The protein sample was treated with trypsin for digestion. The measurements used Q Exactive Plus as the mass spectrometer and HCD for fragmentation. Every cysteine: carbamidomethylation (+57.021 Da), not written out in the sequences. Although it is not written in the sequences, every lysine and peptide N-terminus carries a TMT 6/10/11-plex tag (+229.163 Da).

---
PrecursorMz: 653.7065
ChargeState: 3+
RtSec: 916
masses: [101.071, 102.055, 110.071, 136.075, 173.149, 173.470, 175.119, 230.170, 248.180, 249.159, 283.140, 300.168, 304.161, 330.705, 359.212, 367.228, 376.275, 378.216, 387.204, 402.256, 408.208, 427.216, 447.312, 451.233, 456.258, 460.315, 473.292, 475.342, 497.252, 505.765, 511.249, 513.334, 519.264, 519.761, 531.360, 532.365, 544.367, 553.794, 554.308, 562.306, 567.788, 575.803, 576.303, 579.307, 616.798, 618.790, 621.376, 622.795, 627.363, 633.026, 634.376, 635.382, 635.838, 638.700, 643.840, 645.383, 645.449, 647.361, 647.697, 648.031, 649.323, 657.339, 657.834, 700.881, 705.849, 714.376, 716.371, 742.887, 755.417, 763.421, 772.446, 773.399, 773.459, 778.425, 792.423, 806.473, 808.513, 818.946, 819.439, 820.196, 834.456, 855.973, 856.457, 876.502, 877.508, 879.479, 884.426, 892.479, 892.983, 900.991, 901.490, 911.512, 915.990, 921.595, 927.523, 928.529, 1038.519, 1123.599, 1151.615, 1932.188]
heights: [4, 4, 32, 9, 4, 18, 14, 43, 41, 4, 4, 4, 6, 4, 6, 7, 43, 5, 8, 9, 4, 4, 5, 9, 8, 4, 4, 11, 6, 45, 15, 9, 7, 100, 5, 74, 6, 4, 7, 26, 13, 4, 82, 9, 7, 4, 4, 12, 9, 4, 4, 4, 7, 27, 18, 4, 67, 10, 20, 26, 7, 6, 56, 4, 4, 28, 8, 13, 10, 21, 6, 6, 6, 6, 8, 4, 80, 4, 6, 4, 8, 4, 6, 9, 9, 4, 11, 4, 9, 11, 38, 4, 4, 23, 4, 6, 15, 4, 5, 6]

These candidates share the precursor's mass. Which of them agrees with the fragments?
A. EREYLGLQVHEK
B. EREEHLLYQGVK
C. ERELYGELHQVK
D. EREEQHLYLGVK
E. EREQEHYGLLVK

The peptide is EREEQHLYLGVK (D).

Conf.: 99%
Annotation: 101.071 [Imm-Q]; 102.055 [Imm-E]; 110.071 [Imm-H]; 136.075 [Imm-Y]; 230.170 [whole tag]; 249.159 [b2-H2O++]; 359.212 [b1+]; 376.275 [y1+]; 387.204 [b4++]; 451.233 [b5++]; 475.342 [y2+]; 511.249 [b6-NH3++]; 519.761 [b6++]; 532.365 [y3+]; 567.788 [b7-NH3++]; 576.303 [b7++]; 645.449 [y4+]; 647.697 [precursor-H2O+++]; 648.031 [precursor-NH3+++]; 649.323 [b8-NH3++]; 657.834 [b8++]; 714.376 [b9++]; 742.887 [b10++]; 773.399 [b4+]; 792.423 [b11++]; 808.513 [y5+]; 884.426 [b5-NH3+]; 921.595 [y6+]; 1038.519 [b6+]